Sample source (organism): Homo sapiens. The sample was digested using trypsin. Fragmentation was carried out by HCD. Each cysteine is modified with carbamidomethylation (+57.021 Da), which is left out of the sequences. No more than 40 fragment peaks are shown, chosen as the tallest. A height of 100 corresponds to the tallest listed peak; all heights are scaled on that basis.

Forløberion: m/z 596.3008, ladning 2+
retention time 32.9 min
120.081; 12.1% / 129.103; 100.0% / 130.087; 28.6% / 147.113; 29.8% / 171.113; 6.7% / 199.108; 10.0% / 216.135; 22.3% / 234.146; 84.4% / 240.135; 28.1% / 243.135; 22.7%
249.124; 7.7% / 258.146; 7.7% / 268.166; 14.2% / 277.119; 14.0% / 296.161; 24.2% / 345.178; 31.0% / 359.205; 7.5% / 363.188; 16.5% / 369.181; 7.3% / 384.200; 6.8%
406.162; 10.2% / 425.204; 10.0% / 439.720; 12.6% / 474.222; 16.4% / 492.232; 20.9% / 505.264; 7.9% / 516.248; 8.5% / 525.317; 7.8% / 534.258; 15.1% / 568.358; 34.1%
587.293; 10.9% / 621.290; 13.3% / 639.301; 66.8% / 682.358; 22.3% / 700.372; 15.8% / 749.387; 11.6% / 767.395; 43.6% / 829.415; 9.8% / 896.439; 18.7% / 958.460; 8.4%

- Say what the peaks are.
  120.08 imm(F), 129.10 y1-H2O, 130.09 y1-NH3, 147.11 y1, 216.14 y2-H2O, 234.15 y2, 240.14 int EK-H2O, 243.14 int LE, 249.12 int FE-CO, 258.15 int EK, 268.17 a3, 277.12 int FE, 296.16 b3, 345.18 y3-H2O, 363.19 y3, 384.20 y6++, 406.16 int FEE, 425.20 b4, 439.72 y7-H2O++, 474.22 y4-H2O, 492.23 y4, 505.26 y8++, 534.26 int EKFE, 587.29 precursor-H2O++, 621.29 y5-H2O, 639.30 y5, 682.36 b6-H2O, 700.37 b6, 749.39 y6-H2O, 767.40 y6, 829.42 b7, 896.44 y7, 958.46 b8

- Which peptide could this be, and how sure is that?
  (pyro)-QALEKFEESK
How sure: 99%
Alternative assignments: none found